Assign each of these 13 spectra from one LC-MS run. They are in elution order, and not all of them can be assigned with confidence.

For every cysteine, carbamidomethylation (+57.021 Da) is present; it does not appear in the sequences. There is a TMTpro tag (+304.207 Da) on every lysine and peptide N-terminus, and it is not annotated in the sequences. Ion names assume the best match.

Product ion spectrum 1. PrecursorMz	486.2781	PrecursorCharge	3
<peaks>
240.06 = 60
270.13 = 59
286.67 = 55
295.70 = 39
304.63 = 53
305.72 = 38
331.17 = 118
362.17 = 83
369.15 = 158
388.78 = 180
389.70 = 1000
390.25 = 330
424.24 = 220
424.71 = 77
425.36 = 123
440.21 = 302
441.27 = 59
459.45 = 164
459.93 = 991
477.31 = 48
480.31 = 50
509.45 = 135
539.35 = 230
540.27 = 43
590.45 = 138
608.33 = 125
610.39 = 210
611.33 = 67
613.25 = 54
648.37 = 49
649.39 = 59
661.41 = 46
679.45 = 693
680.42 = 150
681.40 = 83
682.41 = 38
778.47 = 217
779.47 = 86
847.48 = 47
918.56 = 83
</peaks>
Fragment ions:
* 369.15 = y3 +HGR
* 440.21 = y4 +A
* 539.35 = y5 +V
* 270.13 = y5^2
* 610.39 = y6 +A
* 778.47 = y8 +PA
* 389.70 = y8^2
* 608.33 = b3 +TTT
* 679.45 = b4 +A
* 388.78 = b5^2 +P
* 847.48 = b6 +A
* 424.24 = b6^2
* 918.56 = b7 +A
* 459.93 = b7^2
* 509.45 = b8^2 +V
* 590.45 = b3-H2O
* 661.41 = b4-H2O
* 480.31 = precursor-H2O^3
* 441.27 = y4 iso1
* 540.27 = y5 iso1
* 611.33 = y6 iso1
* 680.42 = b4 iso1
* 779.47 = y8 iso1
Match: TTTAPAAVAHGR [very high]
Matched intensity: 78%
From protein: Thiamin ABC transporter, transmembrane component (KY5_0648, A0A291Q2G0)
Position in protein: 5-16

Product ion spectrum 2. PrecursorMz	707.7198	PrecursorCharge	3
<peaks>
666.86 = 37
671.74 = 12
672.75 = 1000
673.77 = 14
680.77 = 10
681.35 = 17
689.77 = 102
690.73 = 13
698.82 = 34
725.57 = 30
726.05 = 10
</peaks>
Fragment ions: -
Match: unassigned

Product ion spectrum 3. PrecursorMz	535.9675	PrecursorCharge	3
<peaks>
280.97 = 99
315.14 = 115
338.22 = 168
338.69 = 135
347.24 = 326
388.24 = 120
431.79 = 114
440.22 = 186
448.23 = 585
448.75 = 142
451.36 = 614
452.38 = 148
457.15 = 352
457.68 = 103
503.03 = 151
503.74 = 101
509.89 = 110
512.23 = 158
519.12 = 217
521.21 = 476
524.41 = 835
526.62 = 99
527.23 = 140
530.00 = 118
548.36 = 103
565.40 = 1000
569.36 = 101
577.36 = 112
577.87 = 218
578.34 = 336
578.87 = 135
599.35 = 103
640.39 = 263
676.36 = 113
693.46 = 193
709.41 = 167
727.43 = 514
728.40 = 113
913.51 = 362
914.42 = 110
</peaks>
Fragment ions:
* 451.36 = y1 +K
* 565.40 = y2 +N
* 693.46 = y3 +Q
* 347.24 = y3^2
* 440.22 = y4^2 +W
* 569.36 = b2 +TY
* 640.39 = b3 +A
* 727.43 = b4 +S
* 913.51 = b5 +W
* 457.15 = b5^2
* 521.21 = b6^2 +Q
* 578.34 = b7^2 +N
* 548.36 = y2-NH3
* 709.41 = b4-H2O
* 448.23 = b5-H2O^2
* 530.00 = precursor-H2O^3
* 452.38 = y1 iso1
* 728.40 = b4 iso1
* 914.42 = b5 iso1
Match: TYASWQNK [very high]
Matched intensity: 64%
From protein: Luciferase-like domain-containing protein (KY5_5762c, A0A291QG57)
Position in protein: 247-254

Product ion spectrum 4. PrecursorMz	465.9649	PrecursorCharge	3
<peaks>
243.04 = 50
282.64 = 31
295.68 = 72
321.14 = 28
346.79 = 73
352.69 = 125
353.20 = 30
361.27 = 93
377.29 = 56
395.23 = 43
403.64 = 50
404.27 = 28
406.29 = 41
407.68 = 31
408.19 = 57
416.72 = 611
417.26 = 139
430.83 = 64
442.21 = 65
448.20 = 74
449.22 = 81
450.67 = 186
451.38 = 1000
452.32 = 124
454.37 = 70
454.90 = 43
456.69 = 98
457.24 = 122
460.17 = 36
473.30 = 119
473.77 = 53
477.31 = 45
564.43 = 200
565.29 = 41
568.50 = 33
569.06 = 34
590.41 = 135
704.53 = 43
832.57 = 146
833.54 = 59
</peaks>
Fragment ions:
* 451.38 = y1 +K
* 564.43 = y2 +I
* 346.79 = y3^2 +Q
* 406.29 = b1 +T
* 477.31 = b2 +A
* 590.41 = b3 +L
* 704.53 = b4 +N
* 352.69 = b4^2
* 832.57 = b5 +Q
* 416.72 = b5^2
* 473.30 = b6^2 +I
* 449.22 = a2
* 452.32 = y1 iso1
* 565.29 = y2 iso1
* 833.54 = b5 iso1
Match: TALNQIK [very high]
Matched intensity: 64%
From protein: Putative secreted hydrolase (KY5_0273, A0A291Q0N3)
Position in protein: 172-178

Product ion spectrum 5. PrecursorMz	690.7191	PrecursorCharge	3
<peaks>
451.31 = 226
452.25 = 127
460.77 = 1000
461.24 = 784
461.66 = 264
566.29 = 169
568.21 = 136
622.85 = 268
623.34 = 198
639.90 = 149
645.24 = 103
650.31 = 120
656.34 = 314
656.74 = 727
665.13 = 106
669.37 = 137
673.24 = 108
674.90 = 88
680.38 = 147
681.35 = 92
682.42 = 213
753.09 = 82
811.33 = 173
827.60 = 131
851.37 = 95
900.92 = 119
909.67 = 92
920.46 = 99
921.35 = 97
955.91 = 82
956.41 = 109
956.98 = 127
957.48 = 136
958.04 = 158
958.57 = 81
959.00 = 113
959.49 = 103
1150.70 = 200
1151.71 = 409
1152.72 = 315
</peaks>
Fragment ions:
* 451.31 = y1 +K
* 566.29 = y2 +D
* 680.38 = y3 +N
* 827.60 = y4 +F
* 1150.70 = y7 +PLL
* 461.24 = b1 +R
* 920.46 = b5
* 460.77 = b5^2
* 622.85 = b8^2 +PLL
* 753.09 = b10^2 +FN
Match: RENTDPLLFNDK [moderate]

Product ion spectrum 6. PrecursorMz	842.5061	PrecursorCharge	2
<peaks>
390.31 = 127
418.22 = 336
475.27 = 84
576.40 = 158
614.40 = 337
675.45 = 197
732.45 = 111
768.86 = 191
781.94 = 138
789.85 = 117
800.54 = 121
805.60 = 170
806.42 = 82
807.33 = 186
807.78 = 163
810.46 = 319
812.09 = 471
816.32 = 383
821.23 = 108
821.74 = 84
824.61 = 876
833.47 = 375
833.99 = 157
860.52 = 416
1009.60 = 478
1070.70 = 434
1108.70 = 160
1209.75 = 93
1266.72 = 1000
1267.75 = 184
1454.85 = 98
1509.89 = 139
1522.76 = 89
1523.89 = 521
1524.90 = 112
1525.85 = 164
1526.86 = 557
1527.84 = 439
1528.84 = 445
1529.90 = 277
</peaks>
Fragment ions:
* 614.40 = y6
* 824.61 = y8 +PL
* 1009.60 = y10 +GQ
* 1108.70 = y11 +V
* 1209.75 = y12 +T
* 1266.72 = y13 +G
* 418.22 = b1 +I
* 475.27 = b2 +G
* 576.40 = b3 +T
* 675.45 = b4 +V
* 732.45 = b5 +G
* 860.52 = b6 +Q
* 1070.70 = b8 +PL
* 1509.89 = b13
* 390.31 = a1
* 833.47 = precursor-H2O^2
* 1267.75 = y13 iso1
Match: IGTVGQPLPGSVVR [very high]
Matched intensity: 51%

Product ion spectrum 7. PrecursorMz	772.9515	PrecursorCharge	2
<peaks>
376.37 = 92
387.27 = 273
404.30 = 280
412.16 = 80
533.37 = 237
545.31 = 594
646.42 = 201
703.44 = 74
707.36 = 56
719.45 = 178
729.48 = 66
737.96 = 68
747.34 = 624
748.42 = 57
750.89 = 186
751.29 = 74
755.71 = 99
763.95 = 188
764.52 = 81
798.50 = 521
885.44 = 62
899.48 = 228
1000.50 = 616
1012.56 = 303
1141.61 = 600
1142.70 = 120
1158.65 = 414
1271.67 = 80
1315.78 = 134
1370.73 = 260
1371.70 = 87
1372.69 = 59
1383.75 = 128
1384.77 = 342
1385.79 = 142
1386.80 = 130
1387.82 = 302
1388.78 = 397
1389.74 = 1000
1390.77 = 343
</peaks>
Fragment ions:
* 387.27 = y3 +LVR
* 798.50 = y8
* 899.48 = y9 +T
* 1012.56 = y10 +L
* 1141.61 = y11 +E
* 404.30 = b1 +V
* 533.37 = b2 +E
* 646.42 = b3 +L
* 747.34 = b4 +T
* 1158.65 = b9
* 1271.67 = b10 +L
* 1370.73 = b11 +V
* 729.48 = b4-H2O
* 376.37 = a1
* 719.45 = a4
* 763.95 = precursor-H2O^2
* 748.42 = b4 iso1
* 1142.70 = y11 iso1
* 1371.70 = b11 iso1
Match: VELTPGAADLVR [very high]
Matched intensity: 49%
From protein: UDP-glucose 4-epimerase (KY5_0767, A0A291Q2S5)
Position in protein: 14-25

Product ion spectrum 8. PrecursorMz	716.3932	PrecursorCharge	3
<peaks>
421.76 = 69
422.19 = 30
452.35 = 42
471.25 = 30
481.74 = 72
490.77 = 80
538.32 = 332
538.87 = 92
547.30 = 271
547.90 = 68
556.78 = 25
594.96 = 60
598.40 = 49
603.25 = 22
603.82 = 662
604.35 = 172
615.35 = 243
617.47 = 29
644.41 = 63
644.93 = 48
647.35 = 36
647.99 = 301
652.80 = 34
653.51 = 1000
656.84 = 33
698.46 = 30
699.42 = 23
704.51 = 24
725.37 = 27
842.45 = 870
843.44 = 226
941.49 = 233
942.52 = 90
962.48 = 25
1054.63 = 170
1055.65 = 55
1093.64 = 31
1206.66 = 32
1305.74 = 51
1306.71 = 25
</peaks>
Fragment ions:
* 842.45 = y7
* 421.76 = y7^2
* 941.49 = y8 +V
* 471.25 = y8^2
* 1054.63 = y9 +L
* 725.37 = b4
* 490.77 = b7^2 +PGT
* 1093.64 = b8 +L
* 547.30 = b8^2
* 1206.66 = b9 +L
* 603.82 = b9^2
* 1305.74 = b10 +V
* 653.51 = b10^2
* 962.48 = b7-H2O
* 538.32 = b8-H2O^2
* 594.96 = b9-H2O^2
* 644.41 = b10-H2O^2
* 843.44 = y7 iso1
* 942.52 = y8 iso1
* 1055.65 = y9 iso1
* 1306.71 = b10 iso1
Match: AEYGPGTLLVPDQLVDR [high]
Matched intensity: 76%
From protein: Purine nucleoside phosphorylase (KY5_3389, A0A291QA84)
Position in protein: 98-114

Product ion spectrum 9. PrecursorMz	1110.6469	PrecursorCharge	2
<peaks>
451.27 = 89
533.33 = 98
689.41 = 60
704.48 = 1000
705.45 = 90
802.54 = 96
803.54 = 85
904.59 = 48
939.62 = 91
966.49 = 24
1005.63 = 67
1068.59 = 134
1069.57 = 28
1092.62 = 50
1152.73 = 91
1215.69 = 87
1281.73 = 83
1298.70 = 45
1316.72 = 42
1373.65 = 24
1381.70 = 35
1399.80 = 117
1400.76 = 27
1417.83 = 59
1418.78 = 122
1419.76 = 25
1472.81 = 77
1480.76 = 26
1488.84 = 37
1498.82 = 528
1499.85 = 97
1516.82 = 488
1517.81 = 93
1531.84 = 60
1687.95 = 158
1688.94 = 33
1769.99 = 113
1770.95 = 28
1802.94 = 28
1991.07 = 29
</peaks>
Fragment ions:
* 451.27 = y1 +K
* 704.48 = y4 +PGV
* 803.54 = y5 +V
* 904.59 = y6 +T
* 1005.63 = y7 +T
* 1152.73 = y8 +F
* 1281.73 = y9 +E
* 1418.78 = y10 +H
* 1531.84 = y11 +L
* 1687.95 = y13 +GV
* 1802.94 = y14 +D
* 533.33 = b2 +ID
* 689.41 = b4 +GV
* 802.54 = b5 +L
* 939.62 = b6 +H
* 1068.59 = b7 +E
* 1215.69 = b8 +F
* 1316.72 = b9 +T
* 1417.83 = b10 +T
* 1516.82 = b11 +V
* 1769.99 = b14 +PGV
* 1298.70 = b9-H2O
* 1399.80 = b10-H2O
* 1498.82 = b11-H2O
* 1488.84 = a11
* 705.45 = y4 iso1
* 1069.57 = b7 iso1
* 1419.76 = y10 iso1
* 1499.85 = b11-H2O iso1
* 1517.81 = b11 iso1
* 1688.94 = y13 iso1
* 1770.95 = b14 iso1
Match: IDGVLHEFTTVPGVK [very high]
Matched intensity: 94%
From protein: DNA-directed RNA polymerase subunit alpha (rpoA, A0A291QDG2)
Position in protein: 56-70

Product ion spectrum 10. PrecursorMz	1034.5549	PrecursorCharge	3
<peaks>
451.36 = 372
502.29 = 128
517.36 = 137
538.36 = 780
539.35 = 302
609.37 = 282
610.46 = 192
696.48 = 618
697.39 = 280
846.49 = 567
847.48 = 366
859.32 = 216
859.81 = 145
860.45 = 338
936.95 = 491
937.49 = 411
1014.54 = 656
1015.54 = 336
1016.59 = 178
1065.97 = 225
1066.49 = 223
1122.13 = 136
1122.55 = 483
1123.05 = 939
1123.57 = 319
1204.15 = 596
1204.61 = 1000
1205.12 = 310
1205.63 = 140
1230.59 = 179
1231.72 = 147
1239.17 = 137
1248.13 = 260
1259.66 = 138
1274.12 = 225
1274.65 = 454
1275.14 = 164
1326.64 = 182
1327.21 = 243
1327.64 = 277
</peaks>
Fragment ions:
* 451.36 = y1 +K
* 538.36 = y2 +S
* 609.37 = y3 +A
* 696.48 = y4 +S
* 1230.59 = y8
* 517.36 = b2 +LV
* 846.49 = b5 +EEA
* 1014.54 = b7 +PA
* 936.95 = b15^2
* 1065.97 = b17^2 +EE
* 1122.55 = b18^2 +L
* 1326.64 = b22^2
* 1274.12 = b21-H2O^2 or b21-NH3^2
* 539.35 = y2 iso1
* 697.39 = y4 iso1
* 847.48 = b5 iso1
* 1015.54 = b7 iso1
* 1231.72 = y8 iso1
Match: LVEEAPAPFLSDAQVEELYSASK [high]
Matched intensity: 49%
From protein: biotin carboxylase (KY5_5057c, A0A291QF60)
Position in protein: 237-259

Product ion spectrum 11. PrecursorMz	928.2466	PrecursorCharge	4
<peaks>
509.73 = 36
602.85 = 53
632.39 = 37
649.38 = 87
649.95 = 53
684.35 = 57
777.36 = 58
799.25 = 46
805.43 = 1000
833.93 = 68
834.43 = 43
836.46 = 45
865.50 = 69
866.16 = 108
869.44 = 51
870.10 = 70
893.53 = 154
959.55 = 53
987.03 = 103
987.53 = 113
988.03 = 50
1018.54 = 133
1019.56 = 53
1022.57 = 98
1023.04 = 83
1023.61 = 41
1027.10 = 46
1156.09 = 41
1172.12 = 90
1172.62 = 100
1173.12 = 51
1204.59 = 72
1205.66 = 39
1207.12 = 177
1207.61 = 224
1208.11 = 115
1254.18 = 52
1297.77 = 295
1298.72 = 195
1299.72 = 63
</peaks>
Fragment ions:
* 632.39 = y6
* 959.55 = y9 +DLV
* 1297.77 = y12 +PQI
* 649.38 = y12^2
* 865.50 = y13^2 +K
* 987.53 = y15^2 +DQ
* 1022.57 = y16^2 +A
* 1172.62 = y19^2 +GEL
* 1018.54 = b7
* 1204.59 = b8 +W
* 1207.61 = b16^2
* 805.43 = b16^3
* 1019.56 = b7 iso1
* 1205.66 = b8 iso1
* 1298.72 = y12 iso1
Match: DDGVVEVWYGELADQKPQIDLVTDAVAR [high]
Matched intensity: 59%
From protein: Ferric nitrobindin-like protein (KY5_3785c, A0A291QBG2)
Position in protein: 93-120

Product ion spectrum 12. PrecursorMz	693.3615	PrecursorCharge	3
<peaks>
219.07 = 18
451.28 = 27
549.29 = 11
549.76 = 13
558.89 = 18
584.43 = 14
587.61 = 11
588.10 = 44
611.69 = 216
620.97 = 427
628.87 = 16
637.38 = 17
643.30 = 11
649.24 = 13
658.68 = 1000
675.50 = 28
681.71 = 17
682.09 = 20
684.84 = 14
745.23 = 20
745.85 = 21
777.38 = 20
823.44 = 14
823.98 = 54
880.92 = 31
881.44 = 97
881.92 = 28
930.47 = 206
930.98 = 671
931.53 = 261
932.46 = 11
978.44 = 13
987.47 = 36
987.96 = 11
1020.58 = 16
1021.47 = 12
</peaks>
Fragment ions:
* 777.38 = b4
* 745.85 = b10^2
* 881.44 = b12^2 +RD
* 930.47 = b13^2 +V
* 987.47 = b14^2 +L
Match: EDLDWGLDQLRDVLS [high]
Matched intensity: 11%
From protein: ornithine aminotransferase (KY5_4935c, A0A291QES3)
Position in protein: 399-413

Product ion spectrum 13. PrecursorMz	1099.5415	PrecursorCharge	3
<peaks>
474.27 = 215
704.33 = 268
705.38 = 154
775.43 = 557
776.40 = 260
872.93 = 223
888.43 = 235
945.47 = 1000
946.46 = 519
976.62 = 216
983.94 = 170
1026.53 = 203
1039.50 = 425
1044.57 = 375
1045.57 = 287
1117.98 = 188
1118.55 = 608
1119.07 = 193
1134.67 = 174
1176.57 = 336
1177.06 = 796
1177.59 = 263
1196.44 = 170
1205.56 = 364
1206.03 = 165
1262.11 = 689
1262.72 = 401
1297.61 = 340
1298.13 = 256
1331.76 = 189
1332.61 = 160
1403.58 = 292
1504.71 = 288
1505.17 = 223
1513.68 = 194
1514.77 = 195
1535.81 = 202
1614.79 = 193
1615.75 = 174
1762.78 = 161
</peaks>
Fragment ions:
* 474.27 = y4
* 704.33 = y6 +TE
* 775.43 = y7 +A
* 888.43 = y8 +I
* 945.47 = y9 +G
* 1044.57 = y10 +V
* 1331.76 = y13 +DTA
* 1535.81 = y15 +GF
* 976.62 = b6
* 1134.67 = b8 +SA
* 1513.68 = b11 +TDY
* 1614.79 = b12 +T
* 983.94 = b15^2 +FGF
* 1177.06 = b19^2
* 1205.56 = b20^2 +G
* 1262.11 = b21^2 +I
* 1297.61 = b22^2 +A
* 1504.71 = b26^2
* 1026.53 = y10-H2O
* 1117.98 = b18-H2O^2 or y21^2
* 705.38 = y6 iso1
* 776.40 = y7 iso1
* 946.46 = y9 iso1
* 1514.77 = b11 iso1
* 1615.75 = b12 iso1
Match: TIDNDLSATDYTFGFDTAVGIATEAIDR [high]
Matched intensity: 66%
From protein: Pyrophosphate--fructose 6-phosphate 1-phosphotransferase (pfp, A0A291Q5P3)
Position in protein: 126-153

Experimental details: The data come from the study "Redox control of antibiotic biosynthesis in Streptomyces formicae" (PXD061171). The sample comes from Streptomyces formicae. Sample details: material: whole-cell biomass; medium: SFM agar; time: 5 days growth. The protein sample was treated with trypsin for digestion. MS/MS on Orbitrap Eclipse, fragmentation by CID. Fragment masses are of low resolution, good to about 0.5 m/z.